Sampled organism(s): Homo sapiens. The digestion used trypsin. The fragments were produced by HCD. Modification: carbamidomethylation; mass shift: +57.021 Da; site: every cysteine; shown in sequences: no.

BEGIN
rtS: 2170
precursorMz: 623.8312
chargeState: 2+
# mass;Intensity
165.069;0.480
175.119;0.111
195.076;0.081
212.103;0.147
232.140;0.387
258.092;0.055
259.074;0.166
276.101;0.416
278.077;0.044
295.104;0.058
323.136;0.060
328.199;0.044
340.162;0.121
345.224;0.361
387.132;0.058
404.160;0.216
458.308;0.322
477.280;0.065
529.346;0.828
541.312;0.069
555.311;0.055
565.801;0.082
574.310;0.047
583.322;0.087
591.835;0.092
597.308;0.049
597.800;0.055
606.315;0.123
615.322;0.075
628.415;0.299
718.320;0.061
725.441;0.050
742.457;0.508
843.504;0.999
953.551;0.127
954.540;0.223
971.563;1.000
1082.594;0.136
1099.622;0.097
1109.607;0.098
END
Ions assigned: y1 = 175.119; y2 = 232.140; y3 = 345.224; y4 = 458.308; y5 = 529.346; y6 = 628.415; y7 = 742.457; y8 = 843.504; y9 = 971.563; y10 = 1099.622; b2 = 276.101; b3 = 404.160; b6 = 718.320; y3-NH3 = 328.199; y9-H2O = 953.551; y9-NH3 = 954.540; y9-H2O 2+ = 477.280; y10-NH3 = 1082.594; y10-H2O 2+ = 541.312; b2-CH4SO = 212.103; b2-H2O = 258.092; b2-NH3 = 259.074; b3-CH4SO = 340.162; b3-NH3 = 387.132; prec-CH4SO 2+ = 591.835; prec-NH3 2+ = 615.322
Proposed sequence: M(ox)QQTNVALLGR
Confidence in the match: very strong
Theoretical neutral mass: 1245.6500 Da | Precursor neutral mass: 1245.648 Da | Stretches of unproven order: none